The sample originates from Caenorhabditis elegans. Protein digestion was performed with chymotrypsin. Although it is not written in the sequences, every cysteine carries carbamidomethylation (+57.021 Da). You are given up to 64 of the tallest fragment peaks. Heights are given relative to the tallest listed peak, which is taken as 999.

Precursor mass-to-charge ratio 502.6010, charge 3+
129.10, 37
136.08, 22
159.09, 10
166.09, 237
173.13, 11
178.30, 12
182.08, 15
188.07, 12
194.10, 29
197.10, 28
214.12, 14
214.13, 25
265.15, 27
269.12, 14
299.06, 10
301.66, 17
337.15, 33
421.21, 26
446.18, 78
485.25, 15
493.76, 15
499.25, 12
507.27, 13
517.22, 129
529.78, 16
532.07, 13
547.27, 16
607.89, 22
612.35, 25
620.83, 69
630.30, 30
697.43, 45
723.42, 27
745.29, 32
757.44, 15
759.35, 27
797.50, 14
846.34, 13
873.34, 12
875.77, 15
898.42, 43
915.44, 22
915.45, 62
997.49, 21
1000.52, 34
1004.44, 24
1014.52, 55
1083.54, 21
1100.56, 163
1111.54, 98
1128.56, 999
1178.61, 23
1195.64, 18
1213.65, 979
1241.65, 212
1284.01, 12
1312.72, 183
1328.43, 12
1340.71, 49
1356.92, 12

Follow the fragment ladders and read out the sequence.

The precursor at m/z 502.6010, charge 3+, has a neutral mass of 1504.781 Da.

Here is the b series, read from the N-terminus and starting from a proton (1.007):
b2 214.13: +213.12 = possibly G + R, or N + V (order not shown)
b(n) 517.22: +303.09 = an unassigned stretch
b(n) 630.30: +113.08 = L/I
b(n) 759.35: +129.05 = E
b(n) 915.45: +156.10 = R
b(n) 1014.52: +99.07 = V
b(n) 1128.56: +114.04 = N
b(n) 1241.65: +113.09 = L/I
b(n) 1340.71: +99.06 = V
MH+ minus water minus the last b ion: 147.07 = F

That gives [213.12][303.09]LERVNLVF; these steps do not settle the rest. Any L could be I.

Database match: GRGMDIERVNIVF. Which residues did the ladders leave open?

213.12: GR, 213.123 by calculation
303.09: GMD, 303.089 by calculation
Whole peptide: calculated 1504.782 Da, measured 1504.781.

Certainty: confident
Ions assigned:
  166.09 y_1
  197.10 b_2-NH3
  214.12 internal VN
  214.13 b_2
  265.15 y_2
  499.25 b_9-NH3^2+
  517.22 b_5
  630.30 b_6
  759.35 b_7
  898.42 b_8-NH3
  915.45 b_8
  997.49 b_9-NH3
  1014.52 b_9
  1100.56 a_10
  1111.54 b_10-NH3
  1128.56 b_10
  1213.65 a_11
  1241.65 b_11
  1312.72 a_12
  1340.71 b_12